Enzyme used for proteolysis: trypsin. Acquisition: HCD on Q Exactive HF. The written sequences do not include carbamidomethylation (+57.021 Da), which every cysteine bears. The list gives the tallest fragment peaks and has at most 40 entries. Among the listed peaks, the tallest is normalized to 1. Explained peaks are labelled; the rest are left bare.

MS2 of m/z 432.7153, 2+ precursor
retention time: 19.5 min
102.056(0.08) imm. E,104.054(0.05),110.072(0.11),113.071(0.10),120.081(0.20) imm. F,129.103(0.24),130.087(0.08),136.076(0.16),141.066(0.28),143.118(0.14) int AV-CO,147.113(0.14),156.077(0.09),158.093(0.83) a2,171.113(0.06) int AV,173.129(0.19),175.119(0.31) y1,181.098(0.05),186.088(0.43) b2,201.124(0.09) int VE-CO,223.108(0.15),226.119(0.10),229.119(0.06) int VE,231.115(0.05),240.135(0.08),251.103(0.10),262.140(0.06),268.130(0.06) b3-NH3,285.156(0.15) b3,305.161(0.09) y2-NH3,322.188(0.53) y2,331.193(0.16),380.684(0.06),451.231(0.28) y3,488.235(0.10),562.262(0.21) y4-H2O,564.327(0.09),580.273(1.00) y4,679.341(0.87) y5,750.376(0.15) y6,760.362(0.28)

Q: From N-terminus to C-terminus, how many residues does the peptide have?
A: 7 amino acid residues.

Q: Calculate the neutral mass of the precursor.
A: By the relation M = (m/z − 1.00728) × 2, M is 863.416 Da.

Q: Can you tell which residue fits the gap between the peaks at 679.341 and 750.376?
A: The peaks are 71.035 apart, matching alanine (A) with residue mass 71.037.

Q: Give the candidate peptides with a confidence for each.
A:
#1 NAVEEFR - 99%